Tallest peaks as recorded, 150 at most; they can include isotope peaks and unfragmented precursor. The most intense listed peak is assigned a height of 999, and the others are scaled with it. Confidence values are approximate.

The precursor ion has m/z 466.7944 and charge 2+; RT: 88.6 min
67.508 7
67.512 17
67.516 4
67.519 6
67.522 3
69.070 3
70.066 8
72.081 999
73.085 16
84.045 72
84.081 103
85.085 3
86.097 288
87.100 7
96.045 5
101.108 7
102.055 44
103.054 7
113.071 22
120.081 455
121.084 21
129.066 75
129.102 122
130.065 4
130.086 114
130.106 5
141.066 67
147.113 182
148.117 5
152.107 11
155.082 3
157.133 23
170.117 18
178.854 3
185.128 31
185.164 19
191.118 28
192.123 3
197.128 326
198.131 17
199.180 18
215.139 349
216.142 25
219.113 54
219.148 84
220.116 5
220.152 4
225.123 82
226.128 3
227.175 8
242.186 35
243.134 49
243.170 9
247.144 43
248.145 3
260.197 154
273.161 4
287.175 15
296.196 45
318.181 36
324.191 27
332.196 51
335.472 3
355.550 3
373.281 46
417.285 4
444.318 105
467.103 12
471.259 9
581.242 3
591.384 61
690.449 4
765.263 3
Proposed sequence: ELVFAILK
Confidence: high
Theoretical neutral mass: 931.5743 Da
Precursor mass error: -0.0 ppm
Explained intensity: 85%
Backbone bonds with an ion: 6 of 7
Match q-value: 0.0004
Precursor neutral mass: 931.574 Da
Stretches of unproven order: E1-L2
Marked peaks: 72.081 = V immonium, 120.081 = F immonium, 215.139 = a2, 86.097 = L/I immonium, 147.113 = y1, 260.197 = y2, 129.102 = y1-H2O, 130.086 = y1-NH3, 444.318 = y4, 84.081 = K-NH3 immonium, 219.148 = internal-VF-CO, 225.123 = b2-H2O, 84.045 = E-H2O immonium, 591.384 = y5, 219.113 = internal-FA, 332.196 = internal-FAI, 243.134 = b2, 373.281 = y3, 296.196 = y5(2+), 102.055 = a1, 247.144 = internal-VF, 318.181 = internal-VFA, 242.186 = y2-H2O, 185.128 = internal-AI, 191.118 = internal-FA-CO, 324.191 = b3-H2O, 216.142 = a2 isotope, 157.133 = internal-AI-CO, 121.084 = F immonium isotope, 199.180 = internal-IL-CO, 73.085 = V immonium isotope, 243.170 = y2-NH3, 471.259 = b4-H2O, 227.175 = internal-IL, 87.100 = L/I immonium isotope, 101.108 = K immonium, 130.106 = y1-H2O isotope, 148.117 = y1 isotope, 220.116 = internal-FA isotope, 690.449 = y6, 220.152 = internal-VF-CO isotope, 248.145 = internal-VF isotope, 226.128 = b2-H2O isotope, 85.085 = K-NH3 immonium isotope, 192.123 = internal-FA-CO isotope

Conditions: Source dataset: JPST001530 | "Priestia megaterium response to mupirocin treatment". The origin of the sample is Priestia megaterium NBRC 15308 = ATCC 14581. Sample details: strain: NBRC 15308 (ATCC 14581). Digestion was done with trypsin. Note that the instrument was Q Exactive.